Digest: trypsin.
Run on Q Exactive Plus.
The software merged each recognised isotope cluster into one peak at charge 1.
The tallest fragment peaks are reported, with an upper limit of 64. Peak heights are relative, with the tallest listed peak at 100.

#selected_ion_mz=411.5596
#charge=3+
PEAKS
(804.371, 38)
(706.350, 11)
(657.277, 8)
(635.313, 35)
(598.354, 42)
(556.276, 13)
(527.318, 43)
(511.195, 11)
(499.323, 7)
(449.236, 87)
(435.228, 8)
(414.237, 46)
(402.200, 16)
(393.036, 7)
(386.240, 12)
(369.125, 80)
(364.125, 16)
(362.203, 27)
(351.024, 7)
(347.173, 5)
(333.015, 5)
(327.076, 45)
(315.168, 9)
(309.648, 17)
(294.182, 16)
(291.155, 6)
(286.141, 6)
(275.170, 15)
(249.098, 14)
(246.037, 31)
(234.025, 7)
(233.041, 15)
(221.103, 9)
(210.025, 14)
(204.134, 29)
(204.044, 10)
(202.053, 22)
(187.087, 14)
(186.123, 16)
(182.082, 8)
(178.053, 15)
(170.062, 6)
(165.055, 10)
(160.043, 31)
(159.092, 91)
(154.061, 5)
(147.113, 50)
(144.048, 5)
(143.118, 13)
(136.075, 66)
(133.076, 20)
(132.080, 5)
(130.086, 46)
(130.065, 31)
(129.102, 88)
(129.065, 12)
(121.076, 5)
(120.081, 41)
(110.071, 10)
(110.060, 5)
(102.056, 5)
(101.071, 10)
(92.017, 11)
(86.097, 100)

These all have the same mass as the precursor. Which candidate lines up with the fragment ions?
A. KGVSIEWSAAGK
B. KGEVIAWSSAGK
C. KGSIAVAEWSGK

B, KGEVIAWSSAGK. b and y ions matched in the spectrum: 4 for A, 12 for B and 4 for C.

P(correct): 0.99
Fragment matches: 86.097 (Imm-L/I), 101.071 (int. AG-28), 102.056 (Imm-E), 129.065 (int. AG), 129.102 (y1-18), 130.086 (y1-17), 147.113 (y1), 159.092 (Imm-W), 186.123 (b2), 204.134 (y2), 275.170 (y3), 286.141 (int. GEV), 309.648 (y6-17^2+), 315.168 (b3), 362.203 (y4), 386.240 (a4), 414.237 (b4), 449.236 (y5), 499.323 (a5), 527.318 (b5), 598.354 (b6), 635.313 (y6), 706.350 (y7)